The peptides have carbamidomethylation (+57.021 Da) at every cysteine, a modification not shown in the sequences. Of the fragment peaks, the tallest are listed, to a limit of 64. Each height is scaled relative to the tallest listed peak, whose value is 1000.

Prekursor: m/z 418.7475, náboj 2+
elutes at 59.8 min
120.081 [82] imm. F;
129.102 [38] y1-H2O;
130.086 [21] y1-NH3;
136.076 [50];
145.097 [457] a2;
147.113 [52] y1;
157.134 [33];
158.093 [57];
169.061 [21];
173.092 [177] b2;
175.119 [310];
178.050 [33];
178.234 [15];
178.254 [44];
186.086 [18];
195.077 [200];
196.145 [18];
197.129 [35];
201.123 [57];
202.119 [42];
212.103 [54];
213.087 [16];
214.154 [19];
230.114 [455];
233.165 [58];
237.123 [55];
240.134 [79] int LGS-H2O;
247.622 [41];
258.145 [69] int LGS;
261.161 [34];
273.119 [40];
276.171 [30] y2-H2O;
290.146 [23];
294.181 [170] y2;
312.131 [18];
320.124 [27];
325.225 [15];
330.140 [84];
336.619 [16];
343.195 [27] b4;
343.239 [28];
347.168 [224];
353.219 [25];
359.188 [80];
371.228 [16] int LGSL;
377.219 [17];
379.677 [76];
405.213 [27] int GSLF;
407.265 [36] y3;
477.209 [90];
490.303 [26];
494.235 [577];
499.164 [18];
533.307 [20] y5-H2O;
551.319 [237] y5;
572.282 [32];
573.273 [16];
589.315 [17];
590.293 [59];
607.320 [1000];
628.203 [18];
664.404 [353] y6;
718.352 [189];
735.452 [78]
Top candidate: TALGSLFK 99%
Intensity explained: 30% | Bonds covered: 6 of 7 | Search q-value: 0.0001 | Observed mass: 835.480 Da

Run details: This sample is of Moorella thermoacetica ATCC 39073 origin. Proteomics of the Moorella thermoacetica-CdS photosynthetic biohybrid system, aiming to clarify electron transport, CO2 fixation and energy production. Sample conditions: strain: ATCC 39073. Proteolysis was carried out with trypsin. Note that the data were acquired on Orbitrap Fusion Lumos with HCD fragmentation.